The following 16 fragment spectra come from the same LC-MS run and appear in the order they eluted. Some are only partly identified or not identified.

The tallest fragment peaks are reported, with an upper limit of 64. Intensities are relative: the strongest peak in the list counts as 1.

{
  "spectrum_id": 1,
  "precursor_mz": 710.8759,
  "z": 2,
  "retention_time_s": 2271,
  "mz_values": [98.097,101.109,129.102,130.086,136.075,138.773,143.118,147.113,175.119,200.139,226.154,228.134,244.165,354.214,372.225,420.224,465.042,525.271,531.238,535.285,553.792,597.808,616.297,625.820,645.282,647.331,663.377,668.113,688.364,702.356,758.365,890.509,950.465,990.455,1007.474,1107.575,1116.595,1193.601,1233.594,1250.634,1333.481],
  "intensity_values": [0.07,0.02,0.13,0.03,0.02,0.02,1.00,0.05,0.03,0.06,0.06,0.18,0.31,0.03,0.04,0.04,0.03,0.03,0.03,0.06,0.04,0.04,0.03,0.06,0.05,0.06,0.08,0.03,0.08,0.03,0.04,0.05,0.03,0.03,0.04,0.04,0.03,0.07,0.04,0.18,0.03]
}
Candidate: [Carbamidomethyl]-IGSTDNIKYQPK
Posterior probability: 90%
Runners-up: n/a
Intensity explained: 82%; Bonds covered: 10 of 11; Observed mass: 1419.737 Da
Peaks accounted for:
147.113	y1+ +K
244.165	y2+ +P
372.225	y3+ +Q
535.285	y4+ +Y
663.377	y5+ +K
890.509	y7+ +NI
553.792	y9++ +TD
1193.601	y10+ +S
1250.634	y11+ +G
625.820	y11++
228.134	b2+ +[Carbamidomethyl]-IG
531.238	b5+ +STD
645.282	b6+ +N
758.365	b7+ +I
525.271	b9++ +KY
129.102	y1-H2O+
130.086	y1-NH3+
226.154	y2-H2O+
354.214	y3-H2O+
1233.594	y11-NH3+
143.118	a1+
200.139	a2+
702.356	precursor-NH3++
420.224	internal KYQ
136.075	Y immonium

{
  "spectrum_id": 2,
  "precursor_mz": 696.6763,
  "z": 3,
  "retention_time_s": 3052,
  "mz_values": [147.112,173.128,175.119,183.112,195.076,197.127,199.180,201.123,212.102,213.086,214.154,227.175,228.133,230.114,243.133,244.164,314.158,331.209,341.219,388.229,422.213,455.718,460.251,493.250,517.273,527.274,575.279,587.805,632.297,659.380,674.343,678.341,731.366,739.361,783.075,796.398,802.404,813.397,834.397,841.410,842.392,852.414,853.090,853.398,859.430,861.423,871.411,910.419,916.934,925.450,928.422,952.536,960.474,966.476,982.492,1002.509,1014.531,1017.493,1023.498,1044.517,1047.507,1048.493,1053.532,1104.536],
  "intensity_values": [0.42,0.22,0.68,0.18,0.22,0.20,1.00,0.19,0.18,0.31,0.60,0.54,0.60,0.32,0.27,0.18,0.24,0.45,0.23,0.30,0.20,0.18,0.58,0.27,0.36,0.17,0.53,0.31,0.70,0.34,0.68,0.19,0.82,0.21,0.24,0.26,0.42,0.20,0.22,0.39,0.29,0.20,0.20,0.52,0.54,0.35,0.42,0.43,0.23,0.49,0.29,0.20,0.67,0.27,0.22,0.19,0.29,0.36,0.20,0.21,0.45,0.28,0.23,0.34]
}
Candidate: NLH[Carbamidomethyl]QSGFSLSGTQVDEGVR
Posterior probability: 40%
Runners-up: NLHQSGFSLSGTQVDE[Carbamidomethyl]GVR (15%); NLHQSGFSLSGTQVD[Carbamidomethyl]EGVR (10%)
Too few site-determining ions to place the modification firmly.
Observed mass: 2087.007 Da
Peaks accounted for (best match):
175.119	y1+ +R
331.209	y3+ +GV
460.251	y4+ +E
575.279	y5+ +D
674.343	y6+ +V
802.404	y7+ +Q
960.474	y9+ +GT
1047.507	y10+ +S
228.133	b2+ +NL
422.213	b3+ +H[Carbamidomethyl]
928.422	b8+
910.419	b8-H2O+
455.718	b8-H2O++
1023.498	b9-H2O+

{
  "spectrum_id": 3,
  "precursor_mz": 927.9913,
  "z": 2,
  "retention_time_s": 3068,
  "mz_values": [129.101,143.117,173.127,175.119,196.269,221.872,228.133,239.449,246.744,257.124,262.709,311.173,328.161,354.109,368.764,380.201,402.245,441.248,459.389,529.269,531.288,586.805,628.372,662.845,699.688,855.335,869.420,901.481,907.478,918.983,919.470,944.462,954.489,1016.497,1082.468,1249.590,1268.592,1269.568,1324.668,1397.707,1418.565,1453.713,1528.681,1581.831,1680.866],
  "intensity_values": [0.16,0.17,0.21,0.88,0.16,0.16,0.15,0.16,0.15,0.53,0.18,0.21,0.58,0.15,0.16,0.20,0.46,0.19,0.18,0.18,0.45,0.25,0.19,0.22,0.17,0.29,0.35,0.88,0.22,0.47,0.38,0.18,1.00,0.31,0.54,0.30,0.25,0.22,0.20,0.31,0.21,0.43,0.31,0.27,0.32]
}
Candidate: [Carbamidomethyl]-AQALLERDGLAEEVQR
Posterior probability: 65%
Runners-up: n/a
Observed mass: 1853.968 Da
Peaks accounted for:
175.119	y1+ +R
402.245	y3+ +VQ
531.288	y4+ +E
901.481	y8+
1016.497	y9+ +D
586.805	y10++ +R
257.124	b2+ +[Carbamidomethyl]-AQ
328.161	b3+ +A
441.248	b4+ +L
954.489	b8+
1324.668	b12+
662.845	b12++
1453.713	b13+ +E
1680.866	b15+ +VQ
1397.707	y12-NH3+
1581.831	y14-NH3+
918.983	precursor-H2O++
919.470	precursor-NH3++
228.133	internal VQ

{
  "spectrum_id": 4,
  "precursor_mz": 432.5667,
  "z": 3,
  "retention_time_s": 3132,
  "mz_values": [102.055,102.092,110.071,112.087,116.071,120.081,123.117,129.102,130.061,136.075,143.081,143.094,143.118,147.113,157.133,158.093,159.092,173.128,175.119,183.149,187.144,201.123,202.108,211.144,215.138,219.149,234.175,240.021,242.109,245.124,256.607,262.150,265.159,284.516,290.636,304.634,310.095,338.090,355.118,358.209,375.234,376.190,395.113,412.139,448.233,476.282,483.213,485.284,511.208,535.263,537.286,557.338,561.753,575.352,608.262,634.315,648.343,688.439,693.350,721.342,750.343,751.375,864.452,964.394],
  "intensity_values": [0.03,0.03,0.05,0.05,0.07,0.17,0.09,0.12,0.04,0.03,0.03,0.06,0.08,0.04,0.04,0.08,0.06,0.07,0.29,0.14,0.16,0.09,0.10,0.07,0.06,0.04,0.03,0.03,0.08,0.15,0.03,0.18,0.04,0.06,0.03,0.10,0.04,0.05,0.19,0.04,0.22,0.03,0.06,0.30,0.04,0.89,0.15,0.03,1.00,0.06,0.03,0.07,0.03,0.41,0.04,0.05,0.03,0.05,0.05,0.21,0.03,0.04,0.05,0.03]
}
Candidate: [Carbamidomethyl]-C[Carbamidomethyl]HGVPLVTISR
Posterior probability: 60%
Runners-up: C[Carbamidomethyl]H[Carbamidomethyl]GVPLVTISR (15%)
Too few site-determining ions to place the modification firmly.
Observed mass: 1294.678 Da
Peaks accounted for (best match):
175.119	y1+ +R
262.150	y2+ +S
375.234	y3+ +I
476.282	y4+ +T
575.352	y5+ +V
688.439	y6+ +L
355.118	b2+ +[Carbamidomethyl]-C[Carbamidomethyl]H
412.139	b3+ +G
511.208	b4+ +V
608.262	b5+ +P
304.634	b5++
721.342	b6+ +L
158.093	y1-NH3+
245.124	y2-NH3+
358.209	y3-NH3+
557.338	y5-H2O+
483.213	a4+
693.350	a6+
648.343	precursor++
173.128	internal VT-CO
183.149	internal PL-CO
187.144	internal TI-CO
201.123	internal VT
211.144	internal PL
215.138	internal TI
110.071	H immonium
112.087	R-NH3 immonium

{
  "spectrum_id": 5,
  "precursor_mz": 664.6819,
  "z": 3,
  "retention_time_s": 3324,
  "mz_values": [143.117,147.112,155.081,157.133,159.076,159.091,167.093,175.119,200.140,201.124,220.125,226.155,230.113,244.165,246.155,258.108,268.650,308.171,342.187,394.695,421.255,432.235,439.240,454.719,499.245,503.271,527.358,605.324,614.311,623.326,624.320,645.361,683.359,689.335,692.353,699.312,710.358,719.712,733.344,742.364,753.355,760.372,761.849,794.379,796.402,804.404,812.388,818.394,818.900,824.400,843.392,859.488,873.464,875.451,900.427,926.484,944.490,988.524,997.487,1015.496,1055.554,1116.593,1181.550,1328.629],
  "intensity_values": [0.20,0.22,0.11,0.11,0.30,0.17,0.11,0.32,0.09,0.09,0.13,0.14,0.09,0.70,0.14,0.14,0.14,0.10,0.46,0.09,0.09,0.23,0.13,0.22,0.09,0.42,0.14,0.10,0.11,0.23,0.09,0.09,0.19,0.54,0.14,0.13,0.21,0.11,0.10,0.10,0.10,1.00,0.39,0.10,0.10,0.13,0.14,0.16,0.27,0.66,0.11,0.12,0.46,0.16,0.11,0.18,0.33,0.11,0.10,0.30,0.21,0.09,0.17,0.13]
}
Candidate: [Carbamidomethyl]-RGAPPSSNIEDFHGLLPK
Posterior probability: 70%
Runners-up: n/a
Observed mass: 1991.024 Da
Peaks accounted for:
147.112	y1+ +K
244.165	y2+ +P
527.358	y5+ +GLL
1055.554	y9+
342.187	b3+ +[Carbamidomethyl]-RGA
439.240	b4+ +P
220.125	b4++
268.650	b5++ +P
623.326	b6+ +S
710.358	b7+ +S
824.400	b8+ +N
1181.550	b11+ +IED
1328.629	b12+ +F
733.344	b13++ +H
761.849	b14++ +G
818.394	b15++ +L
226.155	y2-H2O+
692.353	b7-H2O+
796.402	a8+
308.171	internal HGL
421.255	internal HGLL
818.900	b15++ isotope

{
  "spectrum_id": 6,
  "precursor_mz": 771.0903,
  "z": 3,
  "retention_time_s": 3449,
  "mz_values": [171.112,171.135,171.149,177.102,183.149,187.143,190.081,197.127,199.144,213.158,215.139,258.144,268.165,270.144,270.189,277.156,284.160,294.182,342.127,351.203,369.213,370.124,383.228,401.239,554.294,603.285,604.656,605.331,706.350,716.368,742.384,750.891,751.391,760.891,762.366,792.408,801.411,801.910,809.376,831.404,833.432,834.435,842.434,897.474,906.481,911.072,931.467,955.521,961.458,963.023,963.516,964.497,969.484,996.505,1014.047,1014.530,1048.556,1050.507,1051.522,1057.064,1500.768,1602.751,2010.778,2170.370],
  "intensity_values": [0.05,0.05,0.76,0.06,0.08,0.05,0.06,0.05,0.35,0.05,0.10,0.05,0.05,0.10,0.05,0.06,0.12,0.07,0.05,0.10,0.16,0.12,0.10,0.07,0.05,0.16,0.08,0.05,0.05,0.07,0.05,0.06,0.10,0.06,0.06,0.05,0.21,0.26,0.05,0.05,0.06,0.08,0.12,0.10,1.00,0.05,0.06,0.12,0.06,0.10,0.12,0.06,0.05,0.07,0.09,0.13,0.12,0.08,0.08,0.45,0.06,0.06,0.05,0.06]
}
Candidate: VVSTLPITH[Carbamidomethyl]QDWLRGKEFK
Posterior probability: 15%
Runners-up: VVSTLPITHQDWLRGKE[Carbamidomethyl]FK (10%); VVSTLPITHQD[Carbamidomethyl]WLRGKEFK (5%)
Too few site-determining ions to place the modification firmly.
Observed mass: 2310.249 Da
Peaks accounted for (best match):
294.182	y2+ +FK
1500.768	y11+
750.891	y11++
801.411	y12++ +T
906.481	y14++ +PI
963.023	y15++ +L
1057.064	y17++ +ST
199.144	b2+ +VV
277.156	y2-NH3+
792.408	y12-H2O++
897.474	y14-H2O++
1048.556	y17-NH3++
268.165	b3-H2O+
369.213	b4-H2O+
171.149	a2+
187.143	internal TL-CO
197.127	internal TL-H2O
215.139	internal TL
258.144	internal KE
401.239	internal VSTL
751.391	y11++ isotope
801.910	y12++ isotope
963.516	y15++ isotope

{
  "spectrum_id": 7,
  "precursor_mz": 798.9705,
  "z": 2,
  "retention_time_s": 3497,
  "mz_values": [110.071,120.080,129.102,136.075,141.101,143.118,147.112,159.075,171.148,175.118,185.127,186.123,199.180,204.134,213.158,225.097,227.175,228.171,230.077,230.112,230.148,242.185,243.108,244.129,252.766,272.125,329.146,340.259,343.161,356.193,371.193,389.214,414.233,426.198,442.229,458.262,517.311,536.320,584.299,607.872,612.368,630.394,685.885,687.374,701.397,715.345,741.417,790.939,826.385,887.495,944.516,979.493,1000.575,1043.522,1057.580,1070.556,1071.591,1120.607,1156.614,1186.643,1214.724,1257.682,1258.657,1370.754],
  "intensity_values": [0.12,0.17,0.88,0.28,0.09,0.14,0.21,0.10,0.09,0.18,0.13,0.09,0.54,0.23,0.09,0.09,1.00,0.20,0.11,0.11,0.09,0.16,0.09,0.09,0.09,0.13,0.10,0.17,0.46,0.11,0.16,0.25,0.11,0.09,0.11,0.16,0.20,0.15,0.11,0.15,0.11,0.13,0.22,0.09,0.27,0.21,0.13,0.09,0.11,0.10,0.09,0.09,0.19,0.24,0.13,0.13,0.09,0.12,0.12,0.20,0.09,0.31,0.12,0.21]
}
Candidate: ILLAE[Carbamidomethyl]LEQLKGQGK
Posterior probability: 75%
Runners-up: n/a
Observed mass: 1595.926 Da
Peaks accounted for:
147.112	y1+ +K
204.134	y2+ +G
389.214	y4+ +GQ
517.311	y5+ +K
630.394	y6+ +L
887.495	y8+ +EQ
1000.575	y9+ +L
1186.643	y10+ +E[Carbamidomethyl]
1257.682	y11+ +A
1370.754	y12+ +L
685.885	y12++
227.175	b2+ +IL
340.259	b3+ +L
129.102	y1-H2O+
186.123	y2-H2O+
199.180	a2+
243.108	internal GQG
371.193	internal LAE[Carbamidomethyl]

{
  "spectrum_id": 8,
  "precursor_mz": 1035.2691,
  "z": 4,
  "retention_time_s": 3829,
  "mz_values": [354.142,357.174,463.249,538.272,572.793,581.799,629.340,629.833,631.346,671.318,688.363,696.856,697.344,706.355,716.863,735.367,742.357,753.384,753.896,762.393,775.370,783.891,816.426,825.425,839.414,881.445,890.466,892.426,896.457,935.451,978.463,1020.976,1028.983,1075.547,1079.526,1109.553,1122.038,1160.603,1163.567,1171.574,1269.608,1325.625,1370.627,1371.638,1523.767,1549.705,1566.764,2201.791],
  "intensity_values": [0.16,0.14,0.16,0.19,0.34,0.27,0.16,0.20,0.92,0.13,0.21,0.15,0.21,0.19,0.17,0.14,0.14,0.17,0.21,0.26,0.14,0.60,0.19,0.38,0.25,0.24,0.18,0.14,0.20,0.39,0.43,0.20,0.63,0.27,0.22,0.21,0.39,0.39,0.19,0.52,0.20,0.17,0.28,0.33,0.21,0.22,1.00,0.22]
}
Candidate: TFPSVRQSSGLYSLSSVVSVTSSSQPVTC[Carbamidomethyl]NVAH[Carbamidomethyl]PATNTK
Posterior probability: 40%
Runners-up: n/a
Observed mass: 4137.047 Da
Peaks accounted for:
463.249	y4+
631.346	y6+ +PA
825.425	y7+ +H[Carbamidomethyl]
896.457	y8+ +A
1109.553	y10+ +NV
1269.608	y11+ +C[Carbamidomethyl]
1370.627	y12+ +T
735.367	y13++ +V
1566.764	y14+ +P
783.891	y14++
978.463	y18++
1028.983	y19++ +T
1122.038	y21++ +SV
1171.574	y22++ +V
816.426	b7+
1160.603	b11+
1523.767	b14+ +YSL
762.393	b14++
775.370	y14-NH3++
839.414	y15-NH3++
696.856	b13-H2O++
697.344	b13-NH3++
753.384	b14-H2O++
753.896	b14-NH3++
890.466	b17-NH3++
671.318	internal PVTC[Carbamidomethyl]NV
1371.638	y12+ isotope

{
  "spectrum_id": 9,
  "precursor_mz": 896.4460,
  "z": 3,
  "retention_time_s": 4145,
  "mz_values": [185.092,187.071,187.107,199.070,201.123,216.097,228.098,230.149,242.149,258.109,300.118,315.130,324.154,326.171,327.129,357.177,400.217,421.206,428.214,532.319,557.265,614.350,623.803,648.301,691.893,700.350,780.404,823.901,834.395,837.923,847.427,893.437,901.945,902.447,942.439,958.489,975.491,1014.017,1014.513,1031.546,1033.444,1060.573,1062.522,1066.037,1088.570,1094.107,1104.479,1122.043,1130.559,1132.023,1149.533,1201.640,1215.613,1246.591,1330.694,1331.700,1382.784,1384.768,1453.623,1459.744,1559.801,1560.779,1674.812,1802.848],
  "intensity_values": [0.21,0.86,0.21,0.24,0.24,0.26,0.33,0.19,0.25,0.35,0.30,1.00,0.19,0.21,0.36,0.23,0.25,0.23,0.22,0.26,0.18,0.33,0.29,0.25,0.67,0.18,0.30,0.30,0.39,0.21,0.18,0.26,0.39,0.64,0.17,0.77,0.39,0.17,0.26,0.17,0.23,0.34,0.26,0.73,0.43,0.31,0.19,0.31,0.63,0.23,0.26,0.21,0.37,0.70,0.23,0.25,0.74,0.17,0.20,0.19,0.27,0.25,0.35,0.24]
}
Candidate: DAAGLESQLQDTQELLQE[Carbamidomethyl]ETRQK
Posterior probability: 35%
Runners-up: DAAGLESQLQDTQELLQEE[Carbamidomethyl]TRQK (35%)
Too few site-determining ions to place the modification firmly.
Observed mass: 2686.316 Da
Peaks accounted for (best match):
532.319	y4+
847.427	y6+ +E[Carbamidomethyl]E
975.491	y7+ +Q
1088.570	y8+ +L
1201.640	y9+ +L
1330.694	y10+ +E
1559.801	y12+ +TQ
780.404	y12++
1674.812	y13+ +D
837.923	y13++
901.945	y14++ +Q
958.489	y15++ +L
1066.037	y17++ +SQ
1130.559	y18++ +E
1215.613	y20++ +GL
187.071	b2+ +DA
258.109	b3+ +A
315.130	b4+ +G
428.214	b5+ +L
893.437	y14-NH3++
1014.017	y16-NH3++
1122.043	y18-NH3++
400.217	a5+
216.097	internal SQ
242.149	internal QL
357.177	internal LQD
902.447	y14++ isotope
1014.513	y16-NH3++ isotope
1331.700	y10+ isotope

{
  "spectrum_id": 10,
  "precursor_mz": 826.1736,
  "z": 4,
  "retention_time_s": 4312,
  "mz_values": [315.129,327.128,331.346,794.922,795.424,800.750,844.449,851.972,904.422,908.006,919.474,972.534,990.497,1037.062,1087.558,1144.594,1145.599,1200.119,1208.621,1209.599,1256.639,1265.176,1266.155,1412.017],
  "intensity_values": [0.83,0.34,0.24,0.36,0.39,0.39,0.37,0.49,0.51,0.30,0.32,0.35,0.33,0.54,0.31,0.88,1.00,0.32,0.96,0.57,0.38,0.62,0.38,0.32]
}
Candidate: DAAGLESQLQDTQELLQEETRQKLNLSSR via the M+1 peak
Posterior probability: 90%
Runners-up: n/a
Intensity explained: 44%; Bonds covered: 7 of 28; Observed mass: 3300.665 Da (M+1 peak)
Peaks accounted for:
794.922	y13++
908.006	y15++ +LL
972.534	y16++ +E
1144.594	y19++ +DTQ
1208.621	y20++ +Q
1265.176	y21++ +L
315.129	b4+
1200.119	y20-NH3++
795.424	y13++ isotope

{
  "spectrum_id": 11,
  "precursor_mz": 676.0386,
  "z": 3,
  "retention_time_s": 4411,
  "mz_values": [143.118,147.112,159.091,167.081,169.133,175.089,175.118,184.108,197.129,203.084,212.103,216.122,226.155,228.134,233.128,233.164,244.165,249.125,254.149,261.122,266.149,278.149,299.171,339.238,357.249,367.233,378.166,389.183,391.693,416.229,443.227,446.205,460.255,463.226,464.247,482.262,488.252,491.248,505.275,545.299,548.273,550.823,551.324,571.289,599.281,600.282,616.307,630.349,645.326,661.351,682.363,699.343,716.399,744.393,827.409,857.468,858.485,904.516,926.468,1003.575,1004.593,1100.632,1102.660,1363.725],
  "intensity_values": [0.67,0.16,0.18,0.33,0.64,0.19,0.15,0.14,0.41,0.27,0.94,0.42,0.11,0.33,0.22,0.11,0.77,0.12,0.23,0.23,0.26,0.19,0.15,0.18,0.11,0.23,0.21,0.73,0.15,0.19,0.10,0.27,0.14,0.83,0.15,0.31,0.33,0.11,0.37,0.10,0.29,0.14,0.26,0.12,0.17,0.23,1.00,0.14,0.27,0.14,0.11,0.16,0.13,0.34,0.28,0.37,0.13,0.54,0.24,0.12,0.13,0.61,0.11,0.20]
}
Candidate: [Carbamidomethyl]-IGPYQPNVPVGIDYVIPK
Posterior probability: 70%
Runners-up: n/a
Observed mass: 2025.094 Da
Peaks accounted for:
147.112	y1+ +K
244.165	y2+ +P
357.249	y3+ +I
904.516	y8+
1003.575	y9+ +V
1100.632	y10+ +P
550.823	y10++
228.134	b2+ +[Carbamidomethyl]-IG
488.252	b4+ +PY
616.307	b5+ +Q
827.409	b7+ +PN
926.468	b8+ +V
226.155	y2-H2O+
339.238	y3-H2O+
716.399	y6-H2O+
599.281	b5-NH3+
143.118	a1+
460.255	a4+
254.149	internal PVG
367.233	internal PVGI
378.166	internal DYV
389.183	internal PYQ
446.205	internal GPYQ
482.262	internal PVGID
491.248	internal IDYV
645.326	internal PVGIDY
699.343	internal PYQPNV

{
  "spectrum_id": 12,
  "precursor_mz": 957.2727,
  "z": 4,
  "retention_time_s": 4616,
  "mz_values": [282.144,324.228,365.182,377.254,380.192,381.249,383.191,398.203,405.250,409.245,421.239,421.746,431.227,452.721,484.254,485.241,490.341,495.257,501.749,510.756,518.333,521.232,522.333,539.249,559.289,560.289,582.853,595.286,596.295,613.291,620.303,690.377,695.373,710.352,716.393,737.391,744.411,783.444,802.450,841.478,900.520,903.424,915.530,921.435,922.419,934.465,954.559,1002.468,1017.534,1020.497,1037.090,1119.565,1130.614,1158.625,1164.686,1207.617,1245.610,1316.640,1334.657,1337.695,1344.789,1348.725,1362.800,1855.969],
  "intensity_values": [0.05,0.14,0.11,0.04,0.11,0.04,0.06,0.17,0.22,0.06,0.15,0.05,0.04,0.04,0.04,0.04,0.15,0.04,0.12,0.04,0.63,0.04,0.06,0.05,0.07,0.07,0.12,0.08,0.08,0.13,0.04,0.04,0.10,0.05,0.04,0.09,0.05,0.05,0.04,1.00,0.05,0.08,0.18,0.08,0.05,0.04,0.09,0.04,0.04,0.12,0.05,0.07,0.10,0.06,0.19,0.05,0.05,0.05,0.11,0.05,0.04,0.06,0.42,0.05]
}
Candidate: [Carbamidomethyl]-ASPATQPPPLLPPSTPGPDATVVGSAPTPLLPPSATAAVK
Posterior probability: 35%
Runners-up: n/a
Observed mass: 3825.062 Da
Peaks accounted for:
744.411	y8+
841.478	y9+ +P
421.239	y9++
954.559	y10+ +L
1164.686	y12+ +PL
582.853	y12++
1362.800	y14+ +PT
1348.725	y29++
485.241	b5+
613.291	b6+ +Q
710.352	b7+ +P
1017.534	b10+ +PPL
1130.614	b11+ +L
1344.789	y14-H2O+
595.286	b6-H2O+
282.144	internal PPS
324.228	internal PLL
383.191	internal PPST
398.203	internal PATQ
405.250	internal PPPL
409.245	internal PTPL
495.257	internal PATQP
518.333	internal PPPLL

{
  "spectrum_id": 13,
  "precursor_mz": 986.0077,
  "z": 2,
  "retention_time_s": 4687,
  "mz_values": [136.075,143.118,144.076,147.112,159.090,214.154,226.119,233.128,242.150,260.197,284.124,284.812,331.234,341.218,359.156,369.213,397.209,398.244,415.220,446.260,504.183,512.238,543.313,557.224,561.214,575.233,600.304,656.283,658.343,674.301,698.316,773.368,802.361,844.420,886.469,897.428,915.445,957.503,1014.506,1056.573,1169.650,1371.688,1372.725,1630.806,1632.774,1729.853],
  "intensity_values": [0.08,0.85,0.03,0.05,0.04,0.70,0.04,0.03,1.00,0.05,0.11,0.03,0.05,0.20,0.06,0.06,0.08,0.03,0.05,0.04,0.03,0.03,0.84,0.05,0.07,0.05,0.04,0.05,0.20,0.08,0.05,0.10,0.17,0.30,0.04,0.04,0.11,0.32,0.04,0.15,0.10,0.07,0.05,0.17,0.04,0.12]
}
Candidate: [Carbamidomethyl]-IAVGSDSDLVIWDPDALK
Posterior probability: 70%
Runners-up: n/a
Observed mass: 1970.001 Da
Peaks accounted for:
147.112	y1+ +K
260.197	y2+ +L
331.234	y3+ +A
446.260	y4+ +D
543.313	y5+ +P
658.343	y6+ +D
844.420	y7+ +W
957.503	y8+ +I
1056.573	y9+ +V
1169.650	y10+ +L
1630.806	y15+
1729.853	y16+ +V
242.150	b2+ +[Carbamidomethyl]-IA
341.218	b3+ +V
398.244	b4+ +G
600.304	b6+ +SD
802.361	b8+ +SD
915.445	b9+ +L
1014.506	b10+ +V
897.428	b9-H2O+
143.118	a1+
214.154	a2+
284.124	internal PDA
359.156	internal VGSD
397.209	internal PDAL
415.220	internal SDLV
159.090	W immonium

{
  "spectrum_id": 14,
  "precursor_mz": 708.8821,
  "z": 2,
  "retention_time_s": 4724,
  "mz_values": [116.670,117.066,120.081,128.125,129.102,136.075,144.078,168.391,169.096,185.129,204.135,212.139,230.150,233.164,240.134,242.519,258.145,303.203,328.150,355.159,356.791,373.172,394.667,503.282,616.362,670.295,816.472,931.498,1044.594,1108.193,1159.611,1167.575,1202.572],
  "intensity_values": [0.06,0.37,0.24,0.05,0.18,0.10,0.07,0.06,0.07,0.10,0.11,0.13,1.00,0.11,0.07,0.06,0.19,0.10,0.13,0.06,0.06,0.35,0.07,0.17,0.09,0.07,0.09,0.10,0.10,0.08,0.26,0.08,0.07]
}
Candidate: KEDEVK[Carbamidomethyl]QWLGK
Posterior probability: 30%
Runners-up: n/a
Observed mass: 1415.750 Da
Peaks accounted for:
204.135	y2+ +GK
816.472	y6+
1044.594	y8+ +EV
1159.611	y9+ +D
258.145	b2+ +KE
373.172	b3+ +D
129.102	y1-H2O+
240.134	b2-H2O+
355.159	b3-H2O+
230.150	a2+

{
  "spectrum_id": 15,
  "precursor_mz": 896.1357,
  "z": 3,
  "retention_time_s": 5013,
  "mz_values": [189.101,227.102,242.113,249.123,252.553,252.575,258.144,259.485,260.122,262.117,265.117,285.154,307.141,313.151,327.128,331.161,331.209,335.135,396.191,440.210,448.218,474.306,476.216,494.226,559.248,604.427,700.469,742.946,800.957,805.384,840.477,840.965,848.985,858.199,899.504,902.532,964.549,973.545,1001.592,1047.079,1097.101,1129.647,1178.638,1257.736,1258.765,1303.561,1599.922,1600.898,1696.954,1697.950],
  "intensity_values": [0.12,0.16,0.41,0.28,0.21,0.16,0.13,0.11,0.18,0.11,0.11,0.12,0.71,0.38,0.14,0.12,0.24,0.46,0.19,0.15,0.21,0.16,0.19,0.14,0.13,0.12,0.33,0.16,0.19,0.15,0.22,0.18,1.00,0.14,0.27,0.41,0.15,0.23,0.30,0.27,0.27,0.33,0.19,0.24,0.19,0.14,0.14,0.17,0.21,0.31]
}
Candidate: TGTAYTFFTPN[Deamidated]NIKQVSDLISVLR
Posterior probability: 85%
Runners-up: TGTAYTFFTPNN[Deamidated]IKQVSDLISVLR (10%)
Too few site-determining ions to place the modification firmly.
Intensity explained: 58%; Bonds covered: 13 of 23; Observed mass: 2685.385 Da
Peaks accounted for (best match):
474.306	y4+
700.469	y6+ +LI
902.532	y8+ +SD
1001.592	y9+ +V
1129.647	y10+ +Q
1257.736	y11+ +K
742.946	y13++ +NI
1599.922	y14+ +N[Deamidated]
1696.954	y15+ +P
848.985	y15++
899.504	y16++ +T
1097.101	y19++ +TFF
1178.638	y20++ +Y
260.122	b3+ +TGT
331.161	b4+ +A
494.226	b5+ +Y
840.477	y15-NH3++
242.113	b3-H2O+
313.151	b4-H2O+
476.216	b5-H2O+
249.123	internal TF
265.117	internal YT
327.128	internal PN[Deamidated]N
396.191	internal TFF
1697.950	y15+ isotope

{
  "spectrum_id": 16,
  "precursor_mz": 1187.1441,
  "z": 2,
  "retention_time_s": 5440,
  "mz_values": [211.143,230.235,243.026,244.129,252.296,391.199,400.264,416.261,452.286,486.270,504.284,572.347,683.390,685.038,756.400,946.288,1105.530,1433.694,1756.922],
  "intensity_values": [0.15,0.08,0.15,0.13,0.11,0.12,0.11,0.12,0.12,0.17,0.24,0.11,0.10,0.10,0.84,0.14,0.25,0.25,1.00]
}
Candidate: not identified
Observed mass: 2372.274 Da

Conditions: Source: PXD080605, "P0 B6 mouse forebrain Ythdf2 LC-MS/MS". Species sampled: Mus musculus. The enzyme used for digestion was trypsin. Acquisition: HCD on Q Exactive Plus.